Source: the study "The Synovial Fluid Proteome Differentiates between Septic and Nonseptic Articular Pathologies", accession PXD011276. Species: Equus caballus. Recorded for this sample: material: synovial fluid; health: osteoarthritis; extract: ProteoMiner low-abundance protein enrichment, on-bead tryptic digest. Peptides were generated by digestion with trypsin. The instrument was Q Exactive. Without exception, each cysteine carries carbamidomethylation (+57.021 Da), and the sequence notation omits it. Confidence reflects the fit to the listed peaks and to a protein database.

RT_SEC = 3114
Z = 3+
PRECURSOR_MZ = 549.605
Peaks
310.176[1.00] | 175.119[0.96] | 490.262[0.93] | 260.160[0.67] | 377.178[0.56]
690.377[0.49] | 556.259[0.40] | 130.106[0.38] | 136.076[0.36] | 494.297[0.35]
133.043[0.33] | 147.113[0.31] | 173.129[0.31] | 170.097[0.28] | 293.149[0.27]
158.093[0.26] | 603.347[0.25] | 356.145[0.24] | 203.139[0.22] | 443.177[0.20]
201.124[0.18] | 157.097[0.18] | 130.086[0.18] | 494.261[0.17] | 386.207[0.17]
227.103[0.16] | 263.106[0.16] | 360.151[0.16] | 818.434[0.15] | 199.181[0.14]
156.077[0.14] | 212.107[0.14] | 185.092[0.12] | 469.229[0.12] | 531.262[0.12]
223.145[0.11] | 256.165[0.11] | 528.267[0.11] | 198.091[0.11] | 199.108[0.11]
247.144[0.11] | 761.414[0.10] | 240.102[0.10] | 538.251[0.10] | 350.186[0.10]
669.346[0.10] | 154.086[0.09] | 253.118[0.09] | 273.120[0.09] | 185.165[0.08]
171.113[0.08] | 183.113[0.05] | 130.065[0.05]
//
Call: SPQ(deam)ELLCGASLISDR - strong, 95%
Modifications: deamidation on Q3 | Chemical formula: C68H115N19O26S | Calculated mass: 1645.7981 Da | Bonds covered: 11 of 14 | Neutral mass: 1645.793 Da | Residues the ladder does not order: S1-P2, Q3-E4, S13-D14
Ions assigned: [(175.119, "y1"), (490.262, "y4"), (377.178, "y3"), (690.377, "y6"), (556.259, "b5"), (133.043, "imm(C(cam))"), (158.093, "y1-NH3"), (603.347, "y5"), (356.145, "int(PQ(deam)E)"), (443.177, "b4"), (157.097, "a2"), (360.151, "y3-NH3"), (818.434, "y8"), (185.092, "b2"), (469.229, "int(PQ(deam)EL)"), (528.267, "a5"), (761.414, "y7"), (538.251, "b5-H2O"), (669.346, "b6"), (273.120, "y2-NH3")]